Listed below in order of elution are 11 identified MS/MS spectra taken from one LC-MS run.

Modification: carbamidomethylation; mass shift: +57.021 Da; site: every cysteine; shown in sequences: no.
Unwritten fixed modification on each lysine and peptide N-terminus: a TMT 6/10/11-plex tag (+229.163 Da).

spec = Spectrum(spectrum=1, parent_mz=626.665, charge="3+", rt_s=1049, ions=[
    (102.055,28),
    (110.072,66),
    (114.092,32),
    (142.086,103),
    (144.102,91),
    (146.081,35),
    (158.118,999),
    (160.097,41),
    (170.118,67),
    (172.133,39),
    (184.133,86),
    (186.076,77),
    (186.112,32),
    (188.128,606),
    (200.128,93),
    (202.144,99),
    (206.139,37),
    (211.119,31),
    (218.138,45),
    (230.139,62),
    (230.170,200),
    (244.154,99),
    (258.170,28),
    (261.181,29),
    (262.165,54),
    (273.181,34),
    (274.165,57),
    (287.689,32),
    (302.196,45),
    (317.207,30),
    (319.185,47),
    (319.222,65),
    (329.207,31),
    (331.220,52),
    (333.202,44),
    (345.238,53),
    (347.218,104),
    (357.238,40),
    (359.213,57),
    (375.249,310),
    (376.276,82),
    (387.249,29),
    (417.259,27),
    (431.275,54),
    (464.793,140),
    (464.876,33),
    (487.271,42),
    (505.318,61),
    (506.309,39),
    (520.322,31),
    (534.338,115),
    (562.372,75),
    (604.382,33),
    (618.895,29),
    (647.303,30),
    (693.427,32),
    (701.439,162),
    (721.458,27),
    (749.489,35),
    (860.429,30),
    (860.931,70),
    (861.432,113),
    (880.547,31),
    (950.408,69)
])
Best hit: EQCSSEARPVEK
Conf.: 0.99
PTMs: only the fixed ones
Calculated monoisotopic mass: 1876.9719 Da
Bonds covered: 8 of 11
Protein's organism: Mus musculus
Fragment matches:
- immonium E, 102.06
- tag ion, 230.17
- a1+, 331.22
- b1+, 359.21
- y1+, 376.28
- y6++, 464.79
- b2+, 487.27
- y2+, 505.32
- y3+, 604.38
- b3+, 647.30
- y4+, 701.44
- b6+, 950.41

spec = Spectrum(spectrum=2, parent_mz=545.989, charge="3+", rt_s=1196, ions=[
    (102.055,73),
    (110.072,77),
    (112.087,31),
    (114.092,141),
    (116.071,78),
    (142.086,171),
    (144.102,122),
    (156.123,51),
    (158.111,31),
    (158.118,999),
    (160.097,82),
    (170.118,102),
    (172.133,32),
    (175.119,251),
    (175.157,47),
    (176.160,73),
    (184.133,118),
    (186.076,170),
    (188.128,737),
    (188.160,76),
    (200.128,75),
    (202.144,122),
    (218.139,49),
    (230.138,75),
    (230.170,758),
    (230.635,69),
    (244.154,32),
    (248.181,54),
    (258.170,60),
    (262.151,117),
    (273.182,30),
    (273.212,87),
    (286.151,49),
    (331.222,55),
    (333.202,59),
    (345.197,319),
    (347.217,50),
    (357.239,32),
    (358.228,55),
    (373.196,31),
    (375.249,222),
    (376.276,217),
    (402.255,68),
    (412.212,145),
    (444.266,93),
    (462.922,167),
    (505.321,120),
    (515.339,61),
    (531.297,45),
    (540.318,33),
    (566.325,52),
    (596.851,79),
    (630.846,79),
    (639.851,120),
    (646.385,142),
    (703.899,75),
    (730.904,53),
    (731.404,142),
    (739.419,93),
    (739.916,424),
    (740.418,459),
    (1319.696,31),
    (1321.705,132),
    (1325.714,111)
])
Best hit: DVSNKEEK
Conf.: 0.90
PTMs: only the fixed ones
Calculated monoisotopic mass: 1634.9448 Da
Bonds covered: 5 of 7
Protein's organism: Mus musculus
Fragment matches:
- immonium E, 102.06
- tag ion, 230.17
- b1+, 345.20
- y1+, 376.28
- b2+, 444.27
- y2+, 505.32
- b3+, 531.30
- p-NH3+++, 540.32
- b6++, 566.33
- y6++, 596.85
- b7++, 630.85
- y7++, 646.39

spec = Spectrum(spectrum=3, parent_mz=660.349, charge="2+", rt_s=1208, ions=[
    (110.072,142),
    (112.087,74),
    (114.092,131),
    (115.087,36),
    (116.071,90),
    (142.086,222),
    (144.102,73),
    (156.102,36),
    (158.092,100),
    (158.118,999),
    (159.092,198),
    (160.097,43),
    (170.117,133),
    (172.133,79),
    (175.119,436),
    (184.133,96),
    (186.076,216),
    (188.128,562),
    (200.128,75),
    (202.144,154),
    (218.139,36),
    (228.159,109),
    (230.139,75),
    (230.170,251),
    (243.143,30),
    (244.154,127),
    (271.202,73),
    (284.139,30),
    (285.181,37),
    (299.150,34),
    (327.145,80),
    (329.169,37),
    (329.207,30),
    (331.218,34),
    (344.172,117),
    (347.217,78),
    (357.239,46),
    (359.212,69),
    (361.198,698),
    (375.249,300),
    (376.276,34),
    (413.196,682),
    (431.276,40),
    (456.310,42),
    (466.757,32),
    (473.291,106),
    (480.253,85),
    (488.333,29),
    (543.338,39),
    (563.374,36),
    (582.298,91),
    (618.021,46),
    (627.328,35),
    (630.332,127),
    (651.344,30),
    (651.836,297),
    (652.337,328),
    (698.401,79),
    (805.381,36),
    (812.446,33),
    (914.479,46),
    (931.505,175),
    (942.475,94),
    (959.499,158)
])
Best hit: EREVSEWR
Conf.: 0.90
PTMs: only the fixed ones
Calculated monoisotopic mass: 1318.6833 Da
Bonds covered: 4 of 7
Protein's organism: Mus musculus
Fragment matches:
- immonium R-NH3, 112.09
- y1-NH3+, 158.09
- immonium W, 159.09
- immonium W iso1, 160.10
- y1+, 175.12
- tag ion, 230.17
- a1+, 331.22
- y2-NH3+, 344.17
- b1+, 359.21
- y2+, 361.20
- b6++, 480.25
- b3-NH3+, 627.33
- p-H2O++, 651.34
- p-NH3++, 651.84
- p-NH3++ iso1, 652.34
- y6+, 805.38
- b5-H2O+, 812.45
- a6+, 931.51
- b6-NH3+, 942.48
- b6+, 959.50

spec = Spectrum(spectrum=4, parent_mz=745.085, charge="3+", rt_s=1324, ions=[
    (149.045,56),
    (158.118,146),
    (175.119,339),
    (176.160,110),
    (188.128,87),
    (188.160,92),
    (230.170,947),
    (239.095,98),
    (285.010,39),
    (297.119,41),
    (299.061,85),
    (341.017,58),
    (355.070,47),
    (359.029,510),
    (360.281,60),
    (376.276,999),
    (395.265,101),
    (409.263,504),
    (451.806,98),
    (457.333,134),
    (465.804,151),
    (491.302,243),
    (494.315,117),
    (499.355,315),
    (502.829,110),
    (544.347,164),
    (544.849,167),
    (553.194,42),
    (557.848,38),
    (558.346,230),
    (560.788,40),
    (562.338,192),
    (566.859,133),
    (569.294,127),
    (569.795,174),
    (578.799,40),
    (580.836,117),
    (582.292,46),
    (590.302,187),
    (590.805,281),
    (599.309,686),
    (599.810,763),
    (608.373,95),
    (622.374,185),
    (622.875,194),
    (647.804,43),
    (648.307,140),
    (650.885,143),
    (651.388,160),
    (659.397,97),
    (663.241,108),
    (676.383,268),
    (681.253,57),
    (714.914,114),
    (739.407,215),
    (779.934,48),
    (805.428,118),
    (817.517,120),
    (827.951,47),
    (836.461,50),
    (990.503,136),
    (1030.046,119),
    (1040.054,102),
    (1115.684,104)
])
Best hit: TKEIGQQGQENADK
Conf.: 0.99
PTMs: only the fixed ones
Calculated monoisotopic mass: 2232.2319 Da
Bonds covered: 11 of 13
Fragment matches:
- tag ion, 230.17
- y1+, 376.28
- b3++, 409.26
- b4++, 465.80
- y2+, 491.30
- b5++, 494.32
- b6++, 558.35
- y3+, 562.34
- b7++, 622.37
- b7++ iso1, 622.88
- b8++, 650.89
- b8++ iso1, 651.39
- y4+, 676.38
- b9++, 714.91
- p-NH3+++, 739.41
- y5+, 805.43
- b3+, 817.52
- b11-NH3++, 827.95
- b11++, 836.46
- y7+, 990.50
- b6+, 1115.68

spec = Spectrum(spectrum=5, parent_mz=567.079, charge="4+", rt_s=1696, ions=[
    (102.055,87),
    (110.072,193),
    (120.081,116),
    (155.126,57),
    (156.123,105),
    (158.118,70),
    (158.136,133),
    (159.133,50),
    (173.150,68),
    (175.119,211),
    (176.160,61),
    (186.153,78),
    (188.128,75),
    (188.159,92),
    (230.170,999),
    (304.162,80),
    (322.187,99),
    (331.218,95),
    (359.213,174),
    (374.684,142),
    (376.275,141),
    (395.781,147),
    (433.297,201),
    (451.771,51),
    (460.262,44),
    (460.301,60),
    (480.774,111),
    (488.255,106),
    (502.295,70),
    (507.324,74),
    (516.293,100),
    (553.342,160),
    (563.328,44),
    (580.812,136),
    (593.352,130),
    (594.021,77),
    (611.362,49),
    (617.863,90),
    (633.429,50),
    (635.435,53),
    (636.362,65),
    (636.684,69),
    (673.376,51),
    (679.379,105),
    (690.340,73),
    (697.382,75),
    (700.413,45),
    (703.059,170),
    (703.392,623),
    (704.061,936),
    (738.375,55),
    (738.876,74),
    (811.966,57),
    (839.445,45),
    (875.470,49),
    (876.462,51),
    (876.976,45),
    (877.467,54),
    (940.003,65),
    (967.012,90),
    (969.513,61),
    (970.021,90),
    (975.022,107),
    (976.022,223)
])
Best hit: EEGKEEWEKGK
Conf.: 0.99
PTMs: only the fixed ones
Calculated monoisotopic mass: 2264.2824 Da
Bonds covered: 9 of 10
Protein's organism: Mus musculus
Fragment matches:
- immonium E, 102.06
- tag ion, 230.17
- a1+, 331.22
- b1+, 359.21
- y1+, 376.28
- y3++, 395.78
- y2+, 433.30
- b4++, 451.77
- a2+, 460.26
- y4++, 460.30
- b2+, 488.26
- b5++, 516.29
- y5++, 553.34
- b6++, 580.81
- y9+++, 593.35
- y6++, 617.86
- y10+++, 636.36
- y7-H2O++, 673.38
- b8++, 738.38
- b8++ iso1, 738.88

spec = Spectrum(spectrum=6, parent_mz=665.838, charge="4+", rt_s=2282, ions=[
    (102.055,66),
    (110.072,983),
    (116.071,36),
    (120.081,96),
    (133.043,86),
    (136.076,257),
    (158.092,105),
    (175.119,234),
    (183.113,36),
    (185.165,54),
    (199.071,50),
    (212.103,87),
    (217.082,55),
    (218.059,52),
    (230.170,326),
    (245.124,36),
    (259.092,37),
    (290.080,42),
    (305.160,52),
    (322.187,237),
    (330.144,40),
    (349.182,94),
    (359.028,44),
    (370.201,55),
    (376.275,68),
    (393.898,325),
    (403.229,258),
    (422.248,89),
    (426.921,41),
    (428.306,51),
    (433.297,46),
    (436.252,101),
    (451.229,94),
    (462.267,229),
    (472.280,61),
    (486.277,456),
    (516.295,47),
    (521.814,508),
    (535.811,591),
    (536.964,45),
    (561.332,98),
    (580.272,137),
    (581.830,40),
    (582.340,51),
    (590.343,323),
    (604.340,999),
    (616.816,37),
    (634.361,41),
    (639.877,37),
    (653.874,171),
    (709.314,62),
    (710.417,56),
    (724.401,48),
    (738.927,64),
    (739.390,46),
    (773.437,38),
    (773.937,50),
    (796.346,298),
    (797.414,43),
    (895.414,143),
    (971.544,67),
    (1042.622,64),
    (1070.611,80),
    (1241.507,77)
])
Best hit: SALRGEQVHVLGCEVSEEEFR
Conf.: 0.99
PTMs: only the fixed ones
Calculated monoisotopic mass: 2659.3227 Da
Bonds covered: 14 of 20
Protein's organism: Mus musculus
Fragment matches:
- immonium E, 102.06
- immonium H, 110.07
- immonium F, 120.08
- immonium C(cam), 133.04
- y1-NH3+, 158.09
- y1+, 175.12
- int(SE-H2O), 199.07
- int(SE), 217.08
- int(GC), 218.06
- tag ion, 230.17
- int(EE), 259.09
- int(CE), 290.08
- y2-NH3+, 305.16
- y2+, 322.19
- b9+++, 403.23
- b6++, 422.25
- b10+++, 436.25
- y3+, 451.23
- b7++, 486.28
- b8++, 535.81
- y4+, 580.27
- b9++, 604.34
- b10++, 653.87
- y5+, 709.31
- b11++, 710.42
- b12++, 738.93
- y6+, 796.35
- y7+, 895.41
- b7+, 971.54
- a8+, 1042.62
- b8+, 1070.61
- y10+, 1241.51

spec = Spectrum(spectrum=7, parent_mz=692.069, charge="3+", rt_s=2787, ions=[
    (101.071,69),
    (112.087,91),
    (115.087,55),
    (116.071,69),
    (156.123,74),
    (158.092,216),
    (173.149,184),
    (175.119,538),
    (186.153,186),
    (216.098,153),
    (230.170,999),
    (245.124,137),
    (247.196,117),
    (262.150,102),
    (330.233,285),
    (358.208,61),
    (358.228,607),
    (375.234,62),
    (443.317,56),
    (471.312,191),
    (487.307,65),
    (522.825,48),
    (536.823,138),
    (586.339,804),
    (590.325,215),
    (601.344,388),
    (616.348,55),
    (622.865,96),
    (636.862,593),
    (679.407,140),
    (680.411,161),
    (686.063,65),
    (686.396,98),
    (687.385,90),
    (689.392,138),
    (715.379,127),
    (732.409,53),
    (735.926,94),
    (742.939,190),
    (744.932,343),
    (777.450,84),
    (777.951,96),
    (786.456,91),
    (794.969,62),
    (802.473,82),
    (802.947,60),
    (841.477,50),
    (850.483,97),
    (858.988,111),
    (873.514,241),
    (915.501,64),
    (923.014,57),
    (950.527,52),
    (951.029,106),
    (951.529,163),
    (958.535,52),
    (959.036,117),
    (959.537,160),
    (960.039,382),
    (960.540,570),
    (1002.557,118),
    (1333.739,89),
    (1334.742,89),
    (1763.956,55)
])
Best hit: QLDEKEALVSQLSR
Conf.: 0.99
PTMs: only the fixed ones
Calculated monoisotopic mass: 2073.1836 Da
Bonds covered: 13 of 13
Protein's organism: Mus musculus
Fragment matches:
- immonium Q, 101.07
- immonium R-NH3, 112.09
- y1-NH3+, 158.09
- y1+, 175.12
- int(SQ), 216.10
- tag ion, 230.17
- y2-NH3+, 245.12
- y2+, 262.15
- a1+, 330.23
- y3-NH3+, 358.21
- b1+, 358.23
- y3+, 375.23
- a2+, 443.32
- b2+, 471.31
- int(EK), 487.31
- b5++, 536.82
- b3+, 586.34
- y5+, 590.33
- b6++, 601.34
- int(EKE), 616.35
- b7++, 636.86
- y10++, 680.41
- p-H2O+++, 686.06
- p-NH3+++, 686.40
- a4+, 687.39
- y6+, 689.39
- b4+, 715.38
- y11-H2O++, 735.93
- b9++, 742.94
- y11++, 744.93
- b10-H2O++, 777.45
- b10-H2O++ iso1, 777.95
- b10++, 786.46
- y7+, 802.47
- b11-H2O++, 841.48
- b11++, 850.48
- y13++, 858.99
- y8+, 873.51
- y9+, 1002.56

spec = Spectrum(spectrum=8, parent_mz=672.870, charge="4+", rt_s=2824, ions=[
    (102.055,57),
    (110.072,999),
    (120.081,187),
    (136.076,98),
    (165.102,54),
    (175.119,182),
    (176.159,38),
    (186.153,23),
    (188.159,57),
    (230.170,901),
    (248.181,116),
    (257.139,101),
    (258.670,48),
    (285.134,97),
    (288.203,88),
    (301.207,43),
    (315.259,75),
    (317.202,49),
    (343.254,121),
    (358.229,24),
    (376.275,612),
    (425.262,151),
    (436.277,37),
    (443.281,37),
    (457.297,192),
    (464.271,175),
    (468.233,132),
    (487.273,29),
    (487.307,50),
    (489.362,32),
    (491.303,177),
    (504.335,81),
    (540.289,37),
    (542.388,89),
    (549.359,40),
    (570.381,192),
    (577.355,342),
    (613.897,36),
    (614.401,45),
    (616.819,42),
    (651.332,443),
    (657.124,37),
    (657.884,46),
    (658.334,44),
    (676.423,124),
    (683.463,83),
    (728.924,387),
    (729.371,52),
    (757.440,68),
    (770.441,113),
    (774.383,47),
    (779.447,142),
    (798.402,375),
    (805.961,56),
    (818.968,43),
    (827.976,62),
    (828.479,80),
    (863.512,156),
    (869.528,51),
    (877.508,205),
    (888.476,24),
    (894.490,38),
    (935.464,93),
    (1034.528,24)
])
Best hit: INILGEKDDTPVHFCDK
Conf.: 0.99
PTMs: only the fixed ones
Calculated monoisotopic mass: 2687.4561 Da
Bonds covered: 14 of 16
Protein's organism: Mus musculus
Fragment matches:
- immonium E, 102.06
- immonium H, 110.07
- immonium F, 120.08
- tag ion, 230.17
- int(HF-CO), 257.14
- int(HF), 285.13
- a1+, 315.26
- b1+, 343.25
- y1+, 376.28
- b2+, 457.30
- y5++, 468.23
- int(EK), 487.31
- y2+, 491.30
- a3+, 542.39
- b3+, 570.38
- b7++, 613.90
- b7++ iso1, 614.40
- y8++, 616.82
- y3+, 651.33
- b4+, 683.46
- b9++, 728.92
- b10-H2O++, 770.44
- b10++, 779.45
- y4+, 798.40
- b11-H2O++, 818.97
- b11++, 827.98
- b11++ iso1, 828.48
- b6+, 869.53
- b12++, 877.51
- y5+, 935.46
- y6+, 1034.53

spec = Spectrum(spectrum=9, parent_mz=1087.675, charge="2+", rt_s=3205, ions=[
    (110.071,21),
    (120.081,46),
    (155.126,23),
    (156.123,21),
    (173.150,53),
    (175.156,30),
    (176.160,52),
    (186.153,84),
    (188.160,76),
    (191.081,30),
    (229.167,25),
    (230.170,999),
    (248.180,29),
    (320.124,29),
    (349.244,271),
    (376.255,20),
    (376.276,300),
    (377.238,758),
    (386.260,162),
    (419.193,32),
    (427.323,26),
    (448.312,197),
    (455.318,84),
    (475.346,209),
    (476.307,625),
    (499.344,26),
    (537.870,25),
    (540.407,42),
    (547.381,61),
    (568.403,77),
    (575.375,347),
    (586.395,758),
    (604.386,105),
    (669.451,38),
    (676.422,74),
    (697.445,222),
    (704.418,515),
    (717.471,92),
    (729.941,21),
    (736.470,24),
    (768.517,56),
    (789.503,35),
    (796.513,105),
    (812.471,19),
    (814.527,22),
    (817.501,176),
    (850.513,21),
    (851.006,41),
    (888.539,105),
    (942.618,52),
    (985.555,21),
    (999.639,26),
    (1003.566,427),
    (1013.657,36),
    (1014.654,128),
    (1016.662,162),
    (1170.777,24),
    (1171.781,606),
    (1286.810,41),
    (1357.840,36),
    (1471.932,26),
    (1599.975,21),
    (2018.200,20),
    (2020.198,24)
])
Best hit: FVVELADPKLEVK
Conf.: 0.99
PTMs: only the fixed ones
Calculated monoisotopic mass: 2173.3331 Da
Bonds covered: 11 of 12
Protein's organism: Mus musculus
Fragment matches:
- immonium F, 120.08
- tag ion, 230.17
- a1+, 349.24
- y1+, 376.28
- b1+, 377.24
- int(PK-CO), 427.32
- a2+, 448.31
- int(PK), 455.32
- y2+, 475.35
- b2+, 476.31
- a3+, 547.38
- int(PKL), 568.40
- b3+, 575.38
- y6++, 586.40
- y3+, 604.39
- a4+, 676.42
- int(PKLE), 697.45
- b4+, 704.42
- y4+, 717.47
- a5+, 789.50
- int(PKLEV), 796.51
- b5+, 817.50
- b11++, 850.51
- b6+, 888.54
- b7-H2O+, 985.56
- b7+, 1003.57
- y6+, 1171.78
- y7+, 1286.81
- y8+, 1357.84
- y10+, 1599.98

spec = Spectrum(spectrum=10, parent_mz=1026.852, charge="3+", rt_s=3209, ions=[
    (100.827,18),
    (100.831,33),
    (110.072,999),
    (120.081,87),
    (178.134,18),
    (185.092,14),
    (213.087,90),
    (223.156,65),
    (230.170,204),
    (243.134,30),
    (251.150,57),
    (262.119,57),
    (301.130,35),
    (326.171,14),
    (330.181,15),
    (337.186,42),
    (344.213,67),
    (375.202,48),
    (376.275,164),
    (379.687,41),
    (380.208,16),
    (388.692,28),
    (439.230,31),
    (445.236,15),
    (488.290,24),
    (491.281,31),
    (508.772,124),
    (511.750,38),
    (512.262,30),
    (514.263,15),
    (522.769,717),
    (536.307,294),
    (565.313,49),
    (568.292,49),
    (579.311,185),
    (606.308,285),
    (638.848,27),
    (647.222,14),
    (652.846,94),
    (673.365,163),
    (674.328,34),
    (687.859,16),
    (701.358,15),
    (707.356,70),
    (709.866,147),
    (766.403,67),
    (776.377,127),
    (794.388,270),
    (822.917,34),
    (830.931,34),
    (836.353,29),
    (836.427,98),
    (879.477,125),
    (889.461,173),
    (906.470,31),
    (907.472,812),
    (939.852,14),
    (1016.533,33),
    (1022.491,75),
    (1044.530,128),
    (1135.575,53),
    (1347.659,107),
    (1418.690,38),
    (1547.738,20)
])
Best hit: NFDTSLHIFNLEAPDIGEYHCK
Conf.: 0.99
PTMs: only the fixed ones
Calculated monoisotopic mass: 3077.5323 Da
Bonds covered: 19 of 21
Protein's organism: Mus musculus
Fragment matches:
- immonium H, 110.07
- immonium F, 120.08
- int(PD-CO), 185.09
- int(PD), 213.09
- int(LH-CO), 223.16
- tag ion, 230.17
- int(LE), 243.13
- int(LH), 251.15
- int(FN), 262.12
- int(YH), 301.13
- int(PDI), 326.17
- y3++, 337.19
- b1+, 344.21
- int(IFN), 375.20
- y1+, 376.28
- int(TSLH), 439.23
- int(IFNL), 488.29
- b2+, 491.28
- y6++, 511.75
- int(HIFN), 512.26
- b7++, 522.77
- y2+, 536.31
- y7++, 568.29
- b8++, 579.31
- b3+, 606.31
- b9++, 652.85
- y3+, 673.37
- y9++, 674.33
- b10-NH3++, 701.36
- b4+, 707.36
- b10++, 709.87
- b11++, 766.40
- b5-H2O+, 776.38
- b5+, 794.39
- b12++, 830.93
- y4+, 836.43
- a6+, 879.48
- b6-H2O+, 889.46
- b14-NH3++, 906.47
- b6+, 907.47
- a7+, 1016.53
- y6+, 1022.49
- b7+, 1044.53
- y7+, 1135.58
- y9+, 1347.66
- y10+, 1418.69
- y11+, 1547.74

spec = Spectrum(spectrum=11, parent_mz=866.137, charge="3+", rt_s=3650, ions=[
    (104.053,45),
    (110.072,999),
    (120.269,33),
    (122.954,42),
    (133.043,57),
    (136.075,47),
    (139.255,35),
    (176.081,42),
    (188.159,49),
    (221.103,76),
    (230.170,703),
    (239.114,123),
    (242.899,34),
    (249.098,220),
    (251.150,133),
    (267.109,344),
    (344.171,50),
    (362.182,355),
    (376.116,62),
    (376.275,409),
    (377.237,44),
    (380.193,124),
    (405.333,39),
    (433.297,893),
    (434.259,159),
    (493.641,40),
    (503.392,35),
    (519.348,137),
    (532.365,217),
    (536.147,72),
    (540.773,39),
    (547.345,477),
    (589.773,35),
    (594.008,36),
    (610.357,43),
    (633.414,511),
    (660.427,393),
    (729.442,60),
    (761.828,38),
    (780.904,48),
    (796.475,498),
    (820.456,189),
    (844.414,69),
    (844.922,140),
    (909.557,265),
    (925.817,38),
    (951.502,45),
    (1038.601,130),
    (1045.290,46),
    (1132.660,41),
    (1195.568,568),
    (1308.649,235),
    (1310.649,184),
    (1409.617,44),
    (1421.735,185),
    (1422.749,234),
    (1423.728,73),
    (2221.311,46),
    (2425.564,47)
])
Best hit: FGIICMEDLIHEIYTVGK
Conf.: 0.99
PTMs: only the fixed ones
Calculated monoisotopic mass: 2595.3846 Da
Bonds covered: 16 of 17
Protein's organism: Mus musculus
Fragment matches:
- immonium M, 104.05
- immonium H, 110.07
- immonium C(cam), 133.04
- immonium Y, 136.08
- tag ion, 230.17
- int(HE-CO), 239.11
- int(HE-H2O), 249.10
- int(IH), 251.15
- int(HE), 267.11
- int(IHE-H2O), 362.18
- int(MED), 376.12
- y1+, 376.28
- b1+, 377.24
- int(IHE), 380.19
- y2+, 433.30
- b2+, 434.26
- a3+, 519.35
- y3+, 532.37
- int(CMED), 536.15
- b3+, 547.35
- y4+, 633.41
- b4+, 660.43
- y5+, 796.48
- b5+, 820.46
- b12++, 844.41
- y6+, 909.56
- b6+, 951.50
- y7+, 1038.60
- b8+, 1195.57
- b9+, 1308.65
- b10+, 1421.74
- b10+ iso1, 1422.75

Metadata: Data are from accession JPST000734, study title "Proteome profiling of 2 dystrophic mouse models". This one is from Mus musculus. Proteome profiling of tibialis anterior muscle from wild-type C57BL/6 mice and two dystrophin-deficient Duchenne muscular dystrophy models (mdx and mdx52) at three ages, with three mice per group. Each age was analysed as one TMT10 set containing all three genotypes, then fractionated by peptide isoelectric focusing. Sample details: strain: C57BL/6 background; material: tibialis anterior muscle; health: mixed: healthy and Duchenne muscular dystrophy models; multiplexed genotypes: wild type, mdx, mdx52 (3 mice each); fraction: IEF fraction 63. For digestion, trypsin was used. Spectra were recorded on Q Exactive using HCD fragmentation.